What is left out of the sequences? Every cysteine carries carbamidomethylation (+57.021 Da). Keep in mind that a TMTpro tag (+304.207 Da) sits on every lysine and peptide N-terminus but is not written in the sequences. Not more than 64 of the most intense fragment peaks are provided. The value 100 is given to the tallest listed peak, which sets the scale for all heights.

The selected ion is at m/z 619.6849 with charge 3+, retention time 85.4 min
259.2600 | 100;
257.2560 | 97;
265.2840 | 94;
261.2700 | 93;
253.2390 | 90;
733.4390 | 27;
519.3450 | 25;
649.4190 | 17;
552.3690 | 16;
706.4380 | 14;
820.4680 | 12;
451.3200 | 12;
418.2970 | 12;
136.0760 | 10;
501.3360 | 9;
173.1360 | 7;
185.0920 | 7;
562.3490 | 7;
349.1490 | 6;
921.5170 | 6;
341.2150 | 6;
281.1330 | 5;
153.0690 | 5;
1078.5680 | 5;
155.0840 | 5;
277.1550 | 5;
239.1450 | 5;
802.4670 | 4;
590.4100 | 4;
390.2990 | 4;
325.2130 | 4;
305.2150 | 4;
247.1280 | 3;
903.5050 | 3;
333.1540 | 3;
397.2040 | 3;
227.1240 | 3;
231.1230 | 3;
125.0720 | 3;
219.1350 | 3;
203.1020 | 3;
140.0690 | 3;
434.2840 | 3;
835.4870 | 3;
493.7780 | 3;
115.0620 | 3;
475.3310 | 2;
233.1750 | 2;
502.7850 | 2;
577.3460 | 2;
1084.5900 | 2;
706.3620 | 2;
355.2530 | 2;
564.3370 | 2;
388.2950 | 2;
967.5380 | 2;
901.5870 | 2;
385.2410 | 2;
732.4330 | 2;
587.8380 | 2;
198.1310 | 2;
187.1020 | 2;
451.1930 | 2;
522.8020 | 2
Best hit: ITVDSTTEGPTK
Reliability: 0.99
Mods: only the fixed ones; Molecular formula: C68[13C]14H139N15[15N]4O28; Calculated mass: 1856.0388 Da; Precursor error: -3.2 ppm; Explained intensity: 22%; Bond coverage: 10 of 11; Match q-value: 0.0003; Precursor neutral mass: 1856.033 Da; Order not shown by the fragments: V3-D4
Fragment assignments: 733.44 b4 | 519.35 b2 | 649.42 y3 | 552.37 y2 | 706.44 y4 | 820.47 b5 | 451.32 y1 | 418.30 b1 | 501.34 b2-H2O | 921.52 b6 | 802.47 b5-H2O | 590.41 a3 | 390.30 a1 | 325.21 y3^2 | 305.22 whole tag | 903.51 b6-H2O | 835.49 y5

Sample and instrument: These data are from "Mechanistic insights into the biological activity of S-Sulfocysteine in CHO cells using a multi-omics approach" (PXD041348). Organism(s): Cricetulus griseus. The sample: run type: fraction series; strain: CHO-K1 GS; material: cells; extract: tryptic peptides, high pH reversed-phase fraction; fraction: fraction 2. Peptides were produced with trypsin as the protease. Measured on timsTOF Pro.